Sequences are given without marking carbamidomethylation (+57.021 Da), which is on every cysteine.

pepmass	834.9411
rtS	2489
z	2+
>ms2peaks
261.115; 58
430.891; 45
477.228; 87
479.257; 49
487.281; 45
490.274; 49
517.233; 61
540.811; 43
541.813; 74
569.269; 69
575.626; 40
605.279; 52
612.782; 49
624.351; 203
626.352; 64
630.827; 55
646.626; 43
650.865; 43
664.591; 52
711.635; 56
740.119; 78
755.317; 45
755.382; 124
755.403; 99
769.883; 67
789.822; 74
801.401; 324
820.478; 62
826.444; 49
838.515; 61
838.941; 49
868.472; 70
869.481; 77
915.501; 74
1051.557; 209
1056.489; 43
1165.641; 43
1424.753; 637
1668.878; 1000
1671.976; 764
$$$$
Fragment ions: 477.228 -> y5, 605.279 -> y6 +Q, 801.401 -> y8 +PV, 1051.557 -> y10 +HL, 1424.753 -> y13 +PYL, 755.382 -> b6, 868.472 -> b7 +L, 769.883 -> y14-NH3++, 826.444 -> precursor-NH3++, 1668.878 -> precursor, 624.351 -> PYLHL internal, 869.481 -> b7 isotope
Peptide: LMPYLHLPVQAGSDK (confidence 0.90)
Chemical formula: C76H121N19O21S
Monoisotopic mass: 1667.8705 Da
Error: -1.7 ppm
Explained intensity: 56%
Cleavages seen: 6 of 14
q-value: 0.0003
Precursor neutral mass: 1667.868 Da
Stretches of unproven order: L1-M2, P3-L5, P8-V9, A11-K15

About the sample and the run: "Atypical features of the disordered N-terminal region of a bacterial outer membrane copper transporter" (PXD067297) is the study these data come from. Origin (species): Caulobacter vibrioides NA1000. Sample details: strain: NA1000; medium: PYE. Proteins were digested with trypsin. Instrument for these spectra: timsTOF Pro.